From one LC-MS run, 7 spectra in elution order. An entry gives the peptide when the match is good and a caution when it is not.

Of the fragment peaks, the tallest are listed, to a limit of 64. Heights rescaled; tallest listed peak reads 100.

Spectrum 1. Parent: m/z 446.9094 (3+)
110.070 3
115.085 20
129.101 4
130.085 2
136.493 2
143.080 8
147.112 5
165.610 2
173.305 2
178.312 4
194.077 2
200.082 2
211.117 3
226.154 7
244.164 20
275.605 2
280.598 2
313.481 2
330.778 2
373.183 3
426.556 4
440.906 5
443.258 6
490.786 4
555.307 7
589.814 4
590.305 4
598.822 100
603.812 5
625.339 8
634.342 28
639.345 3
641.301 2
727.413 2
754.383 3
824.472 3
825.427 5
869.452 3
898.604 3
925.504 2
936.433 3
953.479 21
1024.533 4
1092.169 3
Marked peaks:
ion	m/z
y1+ +K	147.11
y2+ +P	244.16
y4+ +AQ	443.26
y7+ +NGI	727.41
y8+ +P	824.47
y9++ +R	490.79
y10++ +E	555.31
y11++ +S	598.82
y12++ +A	634.34
b2+ +AA	143.08
y1-H2O+	129.10
y1-NH3+	130.09
y2-H2O+	226.15
y11-H2O++	589.81
y11-NH3++	590.31
y12-H2O++	625.34
a2+	115.09
prec-H2O+++	440.91
int. SER	373.18
Putative IDs:
- AASERPNGIAQPK (confidence 0.99)
Monoisotopic mass: 1337.7052 Da | Precursor mass error: +0.9 ppm | Share of listed intensity explained: 73% | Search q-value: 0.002 | Protein: Proteophosphoglycan ppg4 (FGENESH: predicted gene_3.52, A0A0K3CB23) | Protein's organism: Rhodotorula toruloides | Order not fixed by the main ion series: N7-I9, A10-Q11

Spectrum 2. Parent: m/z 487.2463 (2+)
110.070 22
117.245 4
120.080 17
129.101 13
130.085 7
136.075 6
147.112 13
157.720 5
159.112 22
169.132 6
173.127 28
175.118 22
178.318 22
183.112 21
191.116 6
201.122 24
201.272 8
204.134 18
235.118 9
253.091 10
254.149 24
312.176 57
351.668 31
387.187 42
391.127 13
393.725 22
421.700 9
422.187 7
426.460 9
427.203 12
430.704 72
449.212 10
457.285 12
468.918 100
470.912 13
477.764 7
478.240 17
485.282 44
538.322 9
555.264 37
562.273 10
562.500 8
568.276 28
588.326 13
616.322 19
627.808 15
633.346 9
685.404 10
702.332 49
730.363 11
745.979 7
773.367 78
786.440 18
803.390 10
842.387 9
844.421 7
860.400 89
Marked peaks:
ion	m/z
y1+ +R	175.12
y2+ +H	312.18
y3+ +D	427.20
y4+ +Q	555.26
y5+ +F	702.33
y5++	351.67
y6+ +A	773.37
y6++	387.19
y7+ +S	860.40
y7++	430.70
b2+ +IS	201.12
y7-H2O+	842.39
y7-H2O++	421.70
y7-NH3++	422.19
b2-H2O+	183.11
b3-H2O+	254.15
a2+	173.13
prec-H2O++	478.24
int. DH	253.09
immonium H	110.07
immonium F	120.08
Putative IDs:
- ISAFQDHR (confidence 0.99)
Monoisotopic mass: 972.4777 Da | Precursor mass error: +0.3 ppm | Share of listed intensity explained: 55% | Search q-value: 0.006 | Order not fixed by the main ion series: none

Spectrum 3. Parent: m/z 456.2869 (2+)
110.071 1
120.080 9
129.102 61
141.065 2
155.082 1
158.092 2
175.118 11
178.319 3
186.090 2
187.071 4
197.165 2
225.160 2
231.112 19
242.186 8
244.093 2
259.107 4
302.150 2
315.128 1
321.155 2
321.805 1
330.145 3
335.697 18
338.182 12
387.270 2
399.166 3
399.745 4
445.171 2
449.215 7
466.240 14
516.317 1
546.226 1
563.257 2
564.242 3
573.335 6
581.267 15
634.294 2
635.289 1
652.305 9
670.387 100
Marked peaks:
ion	m/z
y1+ +R	175.12
y3+ +IV	387.27
y4+ +E	516.32
y5+ +G	573.34
y6+ +P	670.39
y6++	335.70
y7++ +K	399.75
b2+ +LK	242.19
y1-NH3+	158.09
b2-NH3+	225.16
int. PG	155.08
int. GE	187.07
Putative IDs:
- LKPGEIVR (confidence 0.95)
Monoisotopic mass: 910.5600 Da | Precursor mass error: -0.8 ppm | Share of listed intensity explained: 46% | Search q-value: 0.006 | Order not fixed by the main ion series: I6-V7

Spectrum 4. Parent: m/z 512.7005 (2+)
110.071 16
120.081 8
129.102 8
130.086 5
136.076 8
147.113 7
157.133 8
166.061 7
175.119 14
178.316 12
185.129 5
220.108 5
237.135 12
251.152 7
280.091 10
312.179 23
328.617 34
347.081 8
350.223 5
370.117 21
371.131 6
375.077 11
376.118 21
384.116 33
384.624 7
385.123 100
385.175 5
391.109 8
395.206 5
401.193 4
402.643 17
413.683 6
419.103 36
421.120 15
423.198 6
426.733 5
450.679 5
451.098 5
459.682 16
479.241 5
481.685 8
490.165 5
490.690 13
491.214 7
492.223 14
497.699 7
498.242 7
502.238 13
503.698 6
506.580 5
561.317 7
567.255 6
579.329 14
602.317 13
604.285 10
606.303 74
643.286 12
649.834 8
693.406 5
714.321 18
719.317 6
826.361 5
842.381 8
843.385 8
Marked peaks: no assignments
Putative IDs: no confident match

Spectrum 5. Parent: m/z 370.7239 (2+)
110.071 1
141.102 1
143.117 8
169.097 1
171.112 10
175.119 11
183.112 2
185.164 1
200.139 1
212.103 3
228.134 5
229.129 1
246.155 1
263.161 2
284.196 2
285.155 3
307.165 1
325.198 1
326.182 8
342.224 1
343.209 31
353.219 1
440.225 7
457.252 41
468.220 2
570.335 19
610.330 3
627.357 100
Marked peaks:
ion	m/z
y1+ +R	175.12
y2+ +A	246.16
y3+ +P	343.21
y4+ +N	457.25
y4++	229.13
y5+ +I	570.34
y6+ +G	627.36
b2+ +IG	171.11
b3+ +I	284.20
y3-H2O+	325.20
y3-NH3+	326.18
y4-NH3+	440.23
y6-NH3+	610.33
a2+	143.12
int. PA-CO	141.10
int. PA	169.10
int. IN-CO	200.14
int. NP	212.10
int. IN	228.13
int. GIN	285.16
Putative IDs:
- IGINPAR (confidence 0.98)
Monoisotopic mass: 739.4341 Da | Precursor mass error: -1.1 ppm | Share of listed intensity explained: 96% | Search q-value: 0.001 | Order not fixed by the main ion series: none

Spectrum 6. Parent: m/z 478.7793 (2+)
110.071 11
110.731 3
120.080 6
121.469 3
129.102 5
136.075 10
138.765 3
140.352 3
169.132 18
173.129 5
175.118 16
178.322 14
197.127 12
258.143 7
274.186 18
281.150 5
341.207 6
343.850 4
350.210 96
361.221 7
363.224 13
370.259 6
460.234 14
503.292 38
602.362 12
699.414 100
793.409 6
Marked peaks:
ion	m/z
y1+ +R	175.12
y4+ +TVQ	503.29
y5+ +V	602.36
y6+ +P	699.41
y6++	350.21
b3+ +SGI	258.14
y6-H2O++	341.21
int. PV-CO	169.13
int. PV	197.13
Putative IDs:
- SGIPVTVQR (confidence 0.80)
- something unlisted (confidence 0.20)

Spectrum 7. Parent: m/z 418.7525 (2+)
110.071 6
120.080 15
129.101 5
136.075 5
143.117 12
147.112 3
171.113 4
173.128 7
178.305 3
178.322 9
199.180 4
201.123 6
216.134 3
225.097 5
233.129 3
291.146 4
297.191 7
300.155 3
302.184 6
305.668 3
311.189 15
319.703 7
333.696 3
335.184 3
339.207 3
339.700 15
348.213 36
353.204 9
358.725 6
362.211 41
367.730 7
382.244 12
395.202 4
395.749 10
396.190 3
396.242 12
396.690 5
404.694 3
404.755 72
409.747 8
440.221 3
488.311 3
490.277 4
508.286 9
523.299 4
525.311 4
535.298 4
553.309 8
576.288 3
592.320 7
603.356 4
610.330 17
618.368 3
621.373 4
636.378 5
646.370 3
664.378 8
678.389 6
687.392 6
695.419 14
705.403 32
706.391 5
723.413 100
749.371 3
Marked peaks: no assignments
Putative IDs: none found

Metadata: Species in the dataset: Yarrowia lipolytica and Rhodotorula toruloides. Digested with trypsin. Fragmentation = HCD.